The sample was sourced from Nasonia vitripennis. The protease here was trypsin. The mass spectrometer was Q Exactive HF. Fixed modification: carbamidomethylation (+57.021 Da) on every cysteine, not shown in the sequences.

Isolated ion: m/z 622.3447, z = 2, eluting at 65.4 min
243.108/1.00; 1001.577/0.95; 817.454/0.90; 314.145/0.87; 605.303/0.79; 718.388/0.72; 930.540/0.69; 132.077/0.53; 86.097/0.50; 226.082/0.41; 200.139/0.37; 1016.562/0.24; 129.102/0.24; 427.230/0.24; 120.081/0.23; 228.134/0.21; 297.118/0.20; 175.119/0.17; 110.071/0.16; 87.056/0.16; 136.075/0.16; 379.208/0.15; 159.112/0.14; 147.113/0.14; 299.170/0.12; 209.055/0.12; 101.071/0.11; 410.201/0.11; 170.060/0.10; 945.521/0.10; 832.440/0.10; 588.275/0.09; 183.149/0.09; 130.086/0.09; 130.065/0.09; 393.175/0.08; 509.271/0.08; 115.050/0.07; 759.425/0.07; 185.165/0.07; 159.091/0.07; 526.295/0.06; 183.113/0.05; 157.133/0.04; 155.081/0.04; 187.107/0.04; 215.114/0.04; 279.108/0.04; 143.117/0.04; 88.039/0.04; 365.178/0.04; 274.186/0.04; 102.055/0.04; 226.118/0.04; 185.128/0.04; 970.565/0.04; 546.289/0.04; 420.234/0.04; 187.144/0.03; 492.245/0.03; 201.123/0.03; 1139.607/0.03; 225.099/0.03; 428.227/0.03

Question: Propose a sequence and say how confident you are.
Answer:
1. NQALVLPEGFR (confidence 99%)

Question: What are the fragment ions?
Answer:
b2: 243.108
y9: 1001.577
y7: 817.454
b3: 314.145
y5: 605.303
y6: 718.388
y8: 930.540
Imm-L/I: 86.097
b2-NH3: 226.082
b4: 427.230
Imm-F: 120.081
b3-NH3: 297.118
y1: 175.119
a1: 87.056
y3: 379.208
Imm-Q: 101.071
b4-NH3: 410.201
y5-NH3: 588.275
b5-NH3: 509.271
b5: 526.295
AL-CO internal: 157.133
a2: 215.114
Imm-E: 102.055
AL internal: 185.128
b2-H2O: 225.099
Probable second peptide in the scan: NIALLQESLDK, 2+, precursor 622.35. Ions: y1 147.113, b2 228.134, b3 299.170, y7 832.440, y8 945.521, y9 1016.562